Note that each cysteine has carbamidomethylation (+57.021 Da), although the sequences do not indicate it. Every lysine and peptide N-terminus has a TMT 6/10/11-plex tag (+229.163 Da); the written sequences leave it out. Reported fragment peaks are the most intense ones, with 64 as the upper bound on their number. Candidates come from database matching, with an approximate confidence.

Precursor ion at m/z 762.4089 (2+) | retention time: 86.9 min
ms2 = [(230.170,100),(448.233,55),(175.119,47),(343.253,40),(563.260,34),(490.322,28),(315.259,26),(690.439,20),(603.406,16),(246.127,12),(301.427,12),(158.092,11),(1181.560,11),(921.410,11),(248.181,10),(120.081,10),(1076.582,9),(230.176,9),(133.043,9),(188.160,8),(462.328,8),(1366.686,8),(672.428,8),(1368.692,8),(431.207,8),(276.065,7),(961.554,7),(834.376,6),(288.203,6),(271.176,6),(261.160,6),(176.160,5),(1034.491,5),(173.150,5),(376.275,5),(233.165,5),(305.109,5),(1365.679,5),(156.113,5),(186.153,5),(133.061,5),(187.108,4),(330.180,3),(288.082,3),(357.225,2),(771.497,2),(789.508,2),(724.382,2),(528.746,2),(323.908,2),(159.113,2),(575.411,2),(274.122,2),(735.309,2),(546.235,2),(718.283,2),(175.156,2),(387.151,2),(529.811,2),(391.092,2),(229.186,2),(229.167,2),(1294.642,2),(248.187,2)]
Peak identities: 175.12 (y(1)); 288.20 (y(2)); 448.23 (y(3)); 563.26 (y(4)); 735.31 (y(6)); 834.38 (y(7)); 921.41 (y(8)); 1034.49 (y(9)); 1181.56 (y(10)); 343.25 (b(1)); 490.32 (b(2)); 603.41 (b(3)); 690.44 (b(4)); 789.51 (b(5)); 961.55 (b(7)); 1076.58 (b(8)); 158.09 (y(1)-NH3); 271.18 (y(2)-NH3); 431.21 (y(3)-NH3); 546.24 (y(4)-NH3); 718.28 (y(6)-NH3); 672.43 (b(4)-H2O); 771.50 (b(5)-H2O); 315.26 (a(1)); 462.33 (a(2)); 575.41 (a(3)); 159.11 (int. SV-CO); 187.11 (int. SV); 233.17 (int. FL-CO); 246.13 (int. CL-CO); 261.16 (int. FL); 274.12 (int. CL); 276.07 (int. DC); 288.08 (int. GDD); 387.15 (int. VGDD); 391.09 (int. DDC); 120.08 (F immonium); 133.04 (C(cam) immonium); 230.17 (intact tag)
Ranking:
1) LFLSVGDDCLR: 99%
Formula: C64[13C]4H111N16[15N]O20S; Precursor mass error: +1.0 ppm; Explained intensity: 82%; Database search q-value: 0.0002; Protein match: Nucleolar protein 11 (Nol11, Q8BJW5); Protein's organism: Mus musculus; Order taken from the database: G6-D7

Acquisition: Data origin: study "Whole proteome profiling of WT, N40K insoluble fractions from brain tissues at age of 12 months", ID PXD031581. Source species: Mus musculus. Conditions of this sample: run type: fraction series; material: hippocampus; time: 12 months of age; extract: RIPA-insoluble fraction (8 M urea, 2% SDS); tmt mix: wild type and N40K transgenic; fraction: 28. The proteins were cleaved with trypsin. MS2 spectra: HCD, acquired on Q Exactive HF.